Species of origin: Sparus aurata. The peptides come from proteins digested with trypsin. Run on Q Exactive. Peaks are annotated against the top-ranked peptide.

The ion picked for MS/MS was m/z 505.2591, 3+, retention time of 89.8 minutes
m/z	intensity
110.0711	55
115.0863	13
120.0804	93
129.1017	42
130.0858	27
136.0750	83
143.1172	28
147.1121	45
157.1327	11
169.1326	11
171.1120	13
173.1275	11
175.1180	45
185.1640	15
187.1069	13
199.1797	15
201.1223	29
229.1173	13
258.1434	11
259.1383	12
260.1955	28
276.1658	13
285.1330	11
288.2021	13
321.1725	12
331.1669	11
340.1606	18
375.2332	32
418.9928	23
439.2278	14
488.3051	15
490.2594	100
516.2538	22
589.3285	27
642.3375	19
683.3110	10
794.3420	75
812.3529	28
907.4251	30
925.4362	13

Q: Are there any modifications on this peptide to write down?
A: No reportable modification.

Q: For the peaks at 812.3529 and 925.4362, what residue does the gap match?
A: That is a gap of 113.0833, so it matches leucine or isoleucine (L/I) (residue mass 113.0841).

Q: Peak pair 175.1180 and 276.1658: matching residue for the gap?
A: With a residue mass of 101.0477, threonine (T) matches the gap of 101.0478.

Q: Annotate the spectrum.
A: 175.1180 is y1 +R, 276.1658 is y2 +T, 375.2332 is y3 +V, 490.2594 is y4 +D, 589.3285 is y5 +V, 642.3375 is y10++, 812.3529 is b6, 925.4362 is b7 +L, 259.1383 is y2-NH3, 516.2538 is b4-H2O, 340.1606 is b5-H2O++, 794.3420 is b6-H2O, 907.4251 is b7-H2O, 173.1275 is int. VT-CO, 201.1223 is int. VT, 229.1173 is int. DL, 120.0804 is F immonium, 136.0750 is Y immonium

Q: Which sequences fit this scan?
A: ETFRYDLVDVTR
Reliability: 99%